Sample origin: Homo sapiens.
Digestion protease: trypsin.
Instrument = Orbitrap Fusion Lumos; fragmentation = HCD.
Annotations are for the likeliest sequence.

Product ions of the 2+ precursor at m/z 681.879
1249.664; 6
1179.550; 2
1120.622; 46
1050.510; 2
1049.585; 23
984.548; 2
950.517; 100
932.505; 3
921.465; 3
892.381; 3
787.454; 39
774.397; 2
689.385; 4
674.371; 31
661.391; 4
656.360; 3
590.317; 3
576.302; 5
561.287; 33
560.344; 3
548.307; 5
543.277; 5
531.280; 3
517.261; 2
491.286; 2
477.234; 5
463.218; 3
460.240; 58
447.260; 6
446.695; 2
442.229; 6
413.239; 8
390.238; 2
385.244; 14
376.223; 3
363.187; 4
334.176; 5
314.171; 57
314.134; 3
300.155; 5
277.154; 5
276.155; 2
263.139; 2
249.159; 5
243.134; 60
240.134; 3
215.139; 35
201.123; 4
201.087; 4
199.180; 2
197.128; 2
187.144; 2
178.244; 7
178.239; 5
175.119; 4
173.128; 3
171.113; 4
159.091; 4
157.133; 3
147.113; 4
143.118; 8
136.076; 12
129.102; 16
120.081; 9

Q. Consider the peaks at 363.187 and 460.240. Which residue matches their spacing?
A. Observed 97.053, residue mass 97.053, matched to proline (P).

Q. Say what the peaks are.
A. 129.102 y1-H2O; 136.076 Imm-Y; 143.118 int(AV-CO); 147.113 y1; 171.113 int(AV); 201.087 int(EA); 215.139 a2; 243.134 b2; 249.159 int(YL-CO); 263.139 int(VY); 276.155 y2; 277.154 int(YL); 300.155 int(EAV); 314.134 int(PSE); 314.171 b3; 334.176 int(AVY); 363.187 y3; 376.223 int(VYL); 385.244 a4; 390.238 int(YLI); 413.239 b4; 442.229 y4-H2O; 447.260 int(AVYL); 460.240 y4; 463.218 int(EAVY); 491.286 int(YLIT); 543.277 y5-H2O; 548.307 a5; 561.287 y5; 576.302 b5; 656.360 y6-H2O; 661.391 a6; 674.371 y6; 689.385 b6; 787.454 y7; 932.505 y8-H2O; 950.517 y8; 1049.585 y9; 1120.622 y10; 1249.664 y11

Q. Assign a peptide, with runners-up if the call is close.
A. LEAVYLITPSEK [almost certain]

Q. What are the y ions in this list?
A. y1, y2, y3, y4, y5, y6, y7, y8, y9, y10 and y11.

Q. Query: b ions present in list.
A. b2, b3, b4, b5 and b6.

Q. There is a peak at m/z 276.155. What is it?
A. That peak, m/z 276.155, is y2: the last 2 residues (EK), charge 1+.